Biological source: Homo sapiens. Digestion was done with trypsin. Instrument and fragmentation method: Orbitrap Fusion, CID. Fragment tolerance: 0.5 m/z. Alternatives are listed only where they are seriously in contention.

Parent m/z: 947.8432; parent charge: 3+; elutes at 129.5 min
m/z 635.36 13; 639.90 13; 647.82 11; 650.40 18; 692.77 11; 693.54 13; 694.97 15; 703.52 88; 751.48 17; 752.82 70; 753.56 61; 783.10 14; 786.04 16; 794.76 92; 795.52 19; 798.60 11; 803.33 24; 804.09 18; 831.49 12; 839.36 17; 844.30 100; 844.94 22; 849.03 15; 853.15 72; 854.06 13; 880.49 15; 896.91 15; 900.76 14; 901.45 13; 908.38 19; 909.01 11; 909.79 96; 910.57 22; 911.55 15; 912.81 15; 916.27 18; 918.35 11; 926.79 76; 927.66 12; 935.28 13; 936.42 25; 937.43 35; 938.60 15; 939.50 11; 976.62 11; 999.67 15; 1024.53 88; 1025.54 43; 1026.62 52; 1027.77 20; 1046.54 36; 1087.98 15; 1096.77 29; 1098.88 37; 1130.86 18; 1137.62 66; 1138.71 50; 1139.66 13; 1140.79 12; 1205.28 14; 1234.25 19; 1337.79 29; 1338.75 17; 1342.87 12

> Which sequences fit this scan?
{"(tmt)-ELVNLIDNHQVTVISGETGC(cam)GK(tmt)": 0.99}

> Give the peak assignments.
y4+ 650.40; b10++ 703.52; y5+ 751.48; b11++ 752.82; y13++ 783.10; b5+ 798.60; b13++ 853.15; y6+ 880.49; b14++ 909.79; y7+ 937.43; y7+ isotope 938.60; y8+ 1024.53; y8+ isotope 1025.54; b7+ 1026.62; b7+ isotope 1027.77; b17++ 1046.54; b18++ 1096.77; y9+ 1137.62; y9+ isotope 1138.71; b20++ 1205.28; y11+ 1337.79; y11+ isotope 1338.75

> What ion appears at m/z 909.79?
The peak at m/z 909.79 belongs to b14++, i.e. the first 14 residues (ELVNLIDNHQVTVI), charge 2+.

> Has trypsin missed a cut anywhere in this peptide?
Zero.

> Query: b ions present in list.
b5, b7, b10, b11, b13, b14, b17, b18 and b20.